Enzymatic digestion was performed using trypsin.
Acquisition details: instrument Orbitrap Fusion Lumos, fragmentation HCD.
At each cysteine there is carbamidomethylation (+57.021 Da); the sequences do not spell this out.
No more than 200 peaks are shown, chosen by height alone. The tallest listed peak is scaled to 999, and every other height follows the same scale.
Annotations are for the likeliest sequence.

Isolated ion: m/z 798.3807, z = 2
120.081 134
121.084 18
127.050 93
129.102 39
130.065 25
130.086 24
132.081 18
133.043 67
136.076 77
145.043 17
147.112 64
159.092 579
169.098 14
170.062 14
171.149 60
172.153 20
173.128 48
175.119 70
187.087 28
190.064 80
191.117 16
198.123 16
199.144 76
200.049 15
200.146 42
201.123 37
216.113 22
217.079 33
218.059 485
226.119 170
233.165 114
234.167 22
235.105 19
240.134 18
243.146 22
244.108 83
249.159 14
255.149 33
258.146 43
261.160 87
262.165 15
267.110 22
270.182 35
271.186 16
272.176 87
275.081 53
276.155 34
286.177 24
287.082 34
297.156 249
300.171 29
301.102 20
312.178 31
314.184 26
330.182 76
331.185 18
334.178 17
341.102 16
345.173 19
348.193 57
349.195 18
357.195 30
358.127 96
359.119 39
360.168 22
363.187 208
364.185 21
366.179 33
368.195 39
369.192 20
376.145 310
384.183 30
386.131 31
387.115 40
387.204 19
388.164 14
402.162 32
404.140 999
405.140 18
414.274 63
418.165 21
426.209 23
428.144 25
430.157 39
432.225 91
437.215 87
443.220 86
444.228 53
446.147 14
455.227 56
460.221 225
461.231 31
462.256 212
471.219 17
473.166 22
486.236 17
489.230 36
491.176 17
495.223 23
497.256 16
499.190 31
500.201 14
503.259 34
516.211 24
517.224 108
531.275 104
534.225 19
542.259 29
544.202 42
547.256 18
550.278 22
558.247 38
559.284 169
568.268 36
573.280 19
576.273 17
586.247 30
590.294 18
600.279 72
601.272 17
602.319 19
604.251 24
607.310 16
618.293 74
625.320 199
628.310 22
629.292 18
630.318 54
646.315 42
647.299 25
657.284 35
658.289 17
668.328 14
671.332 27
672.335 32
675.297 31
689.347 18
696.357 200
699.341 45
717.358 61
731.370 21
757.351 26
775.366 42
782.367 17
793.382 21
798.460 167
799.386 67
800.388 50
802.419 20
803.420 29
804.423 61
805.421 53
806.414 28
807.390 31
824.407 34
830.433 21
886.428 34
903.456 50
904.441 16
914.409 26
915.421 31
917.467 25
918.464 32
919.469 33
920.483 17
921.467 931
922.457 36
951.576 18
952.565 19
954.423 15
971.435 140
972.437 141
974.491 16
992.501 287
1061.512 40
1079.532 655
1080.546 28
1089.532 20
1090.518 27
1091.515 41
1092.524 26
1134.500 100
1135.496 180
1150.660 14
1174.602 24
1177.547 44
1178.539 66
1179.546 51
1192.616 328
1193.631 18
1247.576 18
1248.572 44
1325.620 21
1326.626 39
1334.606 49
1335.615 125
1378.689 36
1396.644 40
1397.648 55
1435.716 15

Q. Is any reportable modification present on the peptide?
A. None to report.

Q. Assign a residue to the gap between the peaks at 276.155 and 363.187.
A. Observed 87.032, residue mass 87.032, matched to serine (S).

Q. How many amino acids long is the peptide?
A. Length: 14 residues.

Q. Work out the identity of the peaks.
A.
y1-H2O 129.102
y1-NH3 130.086
a1 133.043
immonium Y 136.076
y1 147.112
immonium W 159.092
internal-AP 169.098
internal-LS-CO 173.128
a2 190.064
internal-PQ-CO 198.123
b2-H2O 200.049
internal-LS 201.123
internal-GW-CO 216.113
b2 218.059
internal-PQ 226.119
internal-AY 235.105
internal-GW 244.108
y2-H2O 258.146
internal-WL-CO 272.176
y2 276.155
internal-APQ 297.156
internal-WL 300.171
internal-AYV 334.178
y3-H2O 345.173
internal-GWL 357.195
y3 363.187
internal-APQA 368.195
internal-WLS-H2O 369.192
a3 376.145
b3-H2O 386.131
internal-WLS 387.204
b3 404.140
b3 iso1 405.140
internal-PQAY 460.221
y8²⁺ 461.231
y4 462.256
a4 489.230
b4 517.224
y10-H2O²⁺ 531.275
internal-PQAYV 559.284
b5-H2O 586.247
b5 604.251
y5-H2O 607.310
y5 625.320
internal-PQAYVS 646.315
a6 647.299
b6-H2O 657.284
b6-H2O iso1 658.289
b6 675.297
y6 696.357
y7-H2O 806.414
y7-NH3 807.390
y7 824.407
y8-H2O 903.456
y8-NH3 904.441
y8 921.467
b9-NH3 954.423
b9 971.435
b9 iso1 972.437
y9-H2O 974.491
y9 992.501
y10-H2O 1061.512
y10 1079.532
b10 1134.500
y11-H2O 1174.602
y11 1192.616
y12 1378.689
y13 1435.716

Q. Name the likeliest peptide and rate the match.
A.
1. CGWLSAPQAYVSEK, high

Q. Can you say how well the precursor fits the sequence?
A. theoretical_mz=798.3798; error=+1.2 ppm.